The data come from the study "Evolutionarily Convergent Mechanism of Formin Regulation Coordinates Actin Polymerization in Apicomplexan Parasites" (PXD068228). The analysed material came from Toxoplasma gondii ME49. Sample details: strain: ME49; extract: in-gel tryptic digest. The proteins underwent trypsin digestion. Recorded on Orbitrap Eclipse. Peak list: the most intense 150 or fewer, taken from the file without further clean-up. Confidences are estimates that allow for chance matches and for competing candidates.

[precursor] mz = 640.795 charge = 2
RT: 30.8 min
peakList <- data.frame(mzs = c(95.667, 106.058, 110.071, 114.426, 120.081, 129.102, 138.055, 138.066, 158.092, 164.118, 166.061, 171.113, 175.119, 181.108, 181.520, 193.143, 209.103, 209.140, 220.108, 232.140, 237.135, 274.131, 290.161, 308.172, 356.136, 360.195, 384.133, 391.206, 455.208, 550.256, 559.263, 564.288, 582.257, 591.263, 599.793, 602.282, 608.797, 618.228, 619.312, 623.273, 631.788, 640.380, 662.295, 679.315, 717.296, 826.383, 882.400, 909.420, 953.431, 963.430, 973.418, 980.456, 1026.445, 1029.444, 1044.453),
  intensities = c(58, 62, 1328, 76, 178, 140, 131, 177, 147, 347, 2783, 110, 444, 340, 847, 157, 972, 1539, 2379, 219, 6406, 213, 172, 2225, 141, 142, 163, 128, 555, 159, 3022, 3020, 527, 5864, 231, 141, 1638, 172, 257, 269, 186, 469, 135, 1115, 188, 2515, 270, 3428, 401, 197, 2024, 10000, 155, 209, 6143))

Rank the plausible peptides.
#1 VHAM[Oxidation]FDGFQGR [0.99]

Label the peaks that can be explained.
175.119,y1
232.140,y2
360.195,y3
564.288,y5
679.315,y6
826.383,y7
973.418,y8
1044.453,y9
591.263,y10^2
237.135,b2
308.172,b3
455.208,b4
717.296,b6
158.092,y1-NH3
274.131,y5-NH3^2
662.295,y6-NH3
909.420,y8-CH4SO
980.456,y9-CH4SO
1026.445,y9-H2O
559.263,y10-CH4SO^2
582.257,y10-H2O^2
290.161,b3-H2O
391.206,b4-CH4SO
209.140,a2
608.797,precursor-CH4SO^2
631.788,precursor-H2O^2
181.108,int. HA-CO
209.103,int. HA
356.136,int. HAM[Oxidation]
110.071,imm H
120.081,imm F